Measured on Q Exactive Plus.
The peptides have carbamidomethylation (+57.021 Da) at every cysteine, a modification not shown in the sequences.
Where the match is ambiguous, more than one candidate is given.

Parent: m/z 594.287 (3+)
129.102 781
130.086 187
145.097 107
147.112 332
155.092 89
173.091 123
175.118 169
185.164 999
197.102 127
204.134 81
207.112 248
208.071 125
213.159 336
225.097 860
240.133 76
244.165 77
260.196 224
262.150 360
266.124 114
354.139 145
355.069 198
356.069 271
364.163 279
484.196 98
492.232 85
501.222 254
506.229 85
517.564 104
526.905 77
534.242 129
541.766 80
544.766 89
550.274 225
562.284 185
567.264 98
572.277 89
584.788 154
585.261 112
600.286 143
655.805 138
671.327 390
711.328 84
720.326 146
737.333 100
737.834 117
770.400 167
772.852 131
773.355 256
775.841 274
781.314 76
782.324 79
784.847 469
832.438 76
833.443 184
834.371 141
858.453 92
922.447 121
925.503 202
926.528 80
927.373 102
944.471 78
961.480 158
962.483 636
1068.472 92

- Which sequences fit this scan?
  1) LVEEKDCHVAVHCGK - 99%

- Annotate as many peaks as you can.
  - a(2)+, 185.164
- y(1)-H2O+, 129.102
- y(13)++, 784.847
- y(6)+, 671.327
- b(2)+, 213.159
- y(1)+, 147.112
- y(3)+, 364.163
- y(13)-H2O++, 775.841
- y(4)+, 501.222
- y(1)-NH3+, 130.086
- y(7)+, 770.400
- y(12)++, 720.326
- y(5)+, 600.286
- y(11)++, 655.805
- y(9)++, 534.242
- y(4)-NH3+, 484.196
- b(8)++, 506.229
- y(12)-H2O++, 711.328
- y(2)+, 204.134

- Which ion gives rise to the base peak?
  The peak at m/z 185.164 belongs to a(2)+, i.e. the first 2 residues (LV), charge 1+, minus CO.